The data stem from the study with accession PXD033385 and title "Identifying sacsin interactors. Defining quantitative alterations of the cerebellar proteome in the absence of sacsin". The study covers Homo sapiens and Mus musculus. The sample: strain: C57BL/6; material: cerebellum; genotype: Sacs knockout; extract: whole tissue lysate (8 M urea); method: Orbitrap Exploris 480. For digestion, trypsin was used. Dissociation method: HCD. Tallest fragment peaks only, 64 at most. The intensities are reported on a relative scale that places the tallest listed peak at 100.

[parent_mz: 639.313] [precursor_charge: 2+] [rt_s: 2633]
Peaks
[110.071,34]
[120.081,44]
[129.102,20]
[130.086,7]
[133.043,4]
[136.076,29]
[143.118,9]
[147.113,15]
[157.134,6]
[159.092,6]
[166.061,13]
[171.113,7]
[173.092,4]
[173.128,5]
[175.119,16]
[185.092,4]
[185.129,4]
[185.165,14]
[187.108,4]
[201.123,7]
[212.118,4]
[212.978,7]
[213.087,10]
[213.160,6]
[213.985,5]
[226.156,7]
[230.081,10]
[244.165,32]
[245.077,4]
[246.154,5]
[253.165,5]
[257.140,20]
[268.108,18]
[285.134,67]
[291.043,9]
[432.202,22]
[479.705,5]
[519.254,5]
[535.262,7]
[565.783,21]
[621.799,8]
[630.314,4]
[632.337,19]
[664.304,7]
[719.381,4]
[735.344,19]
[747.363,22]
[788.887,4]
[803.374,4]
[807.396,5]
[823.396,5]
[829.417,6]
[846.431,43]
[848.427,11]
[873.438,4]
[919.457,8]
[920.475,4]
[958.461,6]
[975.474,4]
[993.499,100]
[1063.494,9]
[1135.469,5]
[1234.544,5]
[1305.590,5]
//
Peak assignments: 993.499 y9+, 285.134 b2+, 120.081 Imm-F, 846.431 y8+, 110.071 Imm-H, 432.202 b3+, 747.363 y7+, 565.783 y10++, 257.140 a2+, 632.337 y6+, 175.119 y1+, 157.134 int. LA-CO, 519.254 y5+, 185.129 int. LA, 630.314 precursor-H2O++
Hits:
1. FHFVDLAGSER - 0.90
Mods: none; Share of listed intensity explained: 51%; Precursor neutral mass: 1276.611 Da; Residues the ladder does not order: A7-E10